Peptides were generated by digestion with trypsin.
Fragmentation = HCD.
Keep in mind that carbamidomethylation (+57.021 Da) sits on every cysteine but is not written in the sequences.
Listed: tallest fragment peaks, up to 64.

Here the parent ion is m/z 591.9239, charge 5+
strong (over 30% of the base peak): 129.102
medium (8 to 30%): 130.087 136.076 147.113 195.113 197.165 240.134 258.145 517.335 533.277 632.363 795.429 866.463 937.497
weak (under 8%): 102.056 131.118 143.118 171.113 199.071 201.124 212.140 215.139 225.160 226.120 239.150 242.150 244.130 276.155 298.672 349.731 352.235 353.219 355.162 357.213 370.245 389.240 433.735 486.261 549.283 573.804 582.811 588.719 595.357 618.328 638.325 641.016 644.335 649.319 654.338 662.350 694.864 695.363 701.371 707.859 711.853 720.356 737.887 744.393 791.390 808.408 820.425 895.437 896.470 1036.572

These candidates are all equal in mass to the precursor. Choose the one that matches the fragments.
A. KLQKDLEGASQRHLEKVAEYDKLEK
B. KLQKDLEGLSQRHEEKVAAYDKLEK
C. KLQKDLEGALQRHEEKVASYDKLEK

B fits best. The matched b and y ions number 7 for A, 13 for B and 8 for C.

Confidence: secure, 99%
Identified fragments: 102.056 -> E immonium | 129.102 -> y1-H2O | 130.087 -> y1-NH3 | 136.076 -> Y immonium | 147.113 -> y1 | 225.160 -> b2-NH3 | 242.150 -> VAA internal | 258.145 -> y2-H2O | 276.155 -> y2 | 298.672 -> b5-NH3(2+) | 352.235 -> b3-H2O | 353.219 -> b3-NH3 | 357.213 -> KDL internal | 370.245 -> b3 | 389.240 -> y3 | 433.735 -> y7(2+) | 517.335 -> y4 | 595.357 -> b5-H2O | 632.363 -> y5 | 644.335 -> y16(3+) | 795.429 -> y6 | 866.463 -> y7 | 896.470 -> b15(2+) | 937.497 -> y8 | 1036.572 -> y9